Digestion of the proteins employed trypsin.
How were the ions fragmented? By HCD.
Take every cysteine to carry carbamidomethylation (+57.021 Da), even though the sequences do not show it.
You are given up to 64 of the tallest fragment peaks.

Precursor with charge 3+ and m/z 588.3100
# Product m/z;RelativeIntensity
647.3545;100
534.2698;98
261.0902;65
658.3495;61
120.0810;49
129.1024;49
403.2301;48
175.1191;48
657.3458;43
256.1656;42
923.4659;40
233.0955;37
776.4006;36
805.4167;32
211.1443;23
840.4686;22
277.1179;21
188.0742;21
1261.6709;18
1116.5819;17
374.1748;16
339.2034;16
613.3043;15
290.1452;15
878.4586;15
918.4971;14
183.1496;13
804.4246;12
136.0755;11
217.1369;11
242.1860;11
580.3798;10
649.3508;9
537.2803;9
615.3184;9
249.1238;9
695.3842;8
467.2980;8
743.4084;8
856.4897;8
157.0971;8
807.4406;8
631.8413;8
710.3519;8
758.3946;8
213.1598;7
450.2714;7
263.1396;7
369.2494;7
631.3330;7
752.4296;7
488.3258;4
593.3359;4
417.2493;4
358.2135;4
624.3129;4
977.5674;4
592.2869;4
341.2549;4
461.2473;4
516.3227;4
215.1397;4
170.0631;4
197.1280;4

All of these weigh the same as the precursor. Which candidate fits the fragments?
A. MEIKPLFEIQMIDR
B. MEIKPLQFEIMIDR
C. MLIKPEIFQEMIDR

Best fit: B
Matched b and y ions: 9 for A, 14 for B and 5 for C.

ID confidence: confident
Labelled peaks: [(120.0810, "immonium F"), (175.1191, "y(1)"), (183.1496, "internal PL-CO"), (211.1443, "internal PL"), (233.0955, "a(2)"), (242.1860, "internal IK"), (249.1238, "internal FE-CO"), (261.0902, "b(2)"), (277.1179, "internal FE"), (290.1452, "y(2)"), (339.2034, "internal PLQ"), (358.2135, "internal IMI"), (374.1748, "b(3)"), (403.2301, "y(3)"), (467.2980, "internal KPLQ"), (534.2698, "y(4)"), (615.3184, "internal PLQFE"), (631.3330, "y(10)++"), (647.3545, "y(5)"), (695.3842, "y(11)++"), (743.4084, "y(12)-NH3++"), (758.3946, "y(6)-H2O"), (776.4006, "y(6)"), (807.4406, "y(13)-H2O++"), (840.4686, "b(7)"), (923.4659, "y(7)"), (1116.5819, "b(9)"), (1261.6709, "y(10)")]